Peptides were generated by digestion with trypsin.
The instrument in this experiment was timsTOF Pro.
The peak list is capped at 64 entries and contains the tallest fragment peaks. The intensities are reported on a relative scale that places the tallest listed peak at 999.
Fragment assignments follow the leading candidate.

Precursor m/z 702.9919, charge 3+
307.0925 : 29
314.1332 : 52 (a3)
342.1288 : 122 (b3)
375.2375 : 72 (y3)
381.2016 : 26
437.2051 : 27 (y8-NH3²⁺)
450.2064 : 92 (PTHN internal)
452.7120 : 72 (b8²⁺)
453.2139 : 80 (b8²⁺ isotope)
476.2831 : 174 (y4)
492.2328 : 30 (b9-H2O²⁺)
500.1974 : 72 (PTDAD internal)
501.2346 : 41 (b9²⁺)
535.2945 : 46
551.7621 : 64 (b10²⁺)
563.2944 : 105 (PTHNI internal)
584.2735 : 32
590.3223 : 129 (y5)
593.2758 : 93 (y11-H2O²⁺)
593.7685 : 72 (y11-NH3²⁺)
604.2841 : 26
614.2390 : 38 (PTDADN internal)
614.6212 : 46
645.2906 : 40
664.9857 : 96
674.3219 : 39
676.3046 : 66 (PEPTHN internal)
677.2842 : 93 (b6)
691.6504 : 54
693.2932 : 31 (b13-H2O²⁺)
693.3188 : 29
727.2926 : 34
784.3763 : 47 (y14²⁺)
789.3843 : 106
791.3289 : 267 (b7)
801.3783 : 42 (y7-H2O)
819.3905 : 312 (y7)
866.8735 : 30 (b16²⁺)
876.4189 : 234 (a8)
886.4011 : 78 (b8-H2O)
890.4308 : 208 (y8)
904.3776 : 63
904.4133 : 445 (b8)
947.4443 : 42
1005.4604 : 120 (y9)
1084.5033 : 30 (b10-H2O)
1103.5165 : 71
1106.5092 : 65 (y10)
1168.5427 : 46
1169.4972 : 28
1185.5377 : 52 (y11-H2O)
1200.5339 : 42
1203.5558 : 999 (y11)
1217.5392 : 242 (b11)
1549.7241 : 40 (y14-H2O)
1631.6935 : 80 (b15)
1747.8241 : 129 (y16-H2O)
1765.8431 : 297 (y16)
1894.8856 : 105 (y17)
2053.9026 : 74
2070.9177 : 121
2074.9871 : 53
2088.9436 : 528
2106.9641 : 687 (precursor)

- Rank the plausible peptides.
  DPEPTHNIPTDADNNTLSR (0.99)

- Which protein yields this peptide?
  Uncharacterized protein YML020W (YML020W, Q03722), residues 133 to 151.

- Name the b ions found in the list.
  b3, b6, b7, b8, b9, b10, b11, b15 and b16.

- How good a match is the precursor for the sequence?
  Taking 702.9944 as the calculated m/z, the error equals -3.6 ppm.

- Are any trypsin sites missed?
  None present.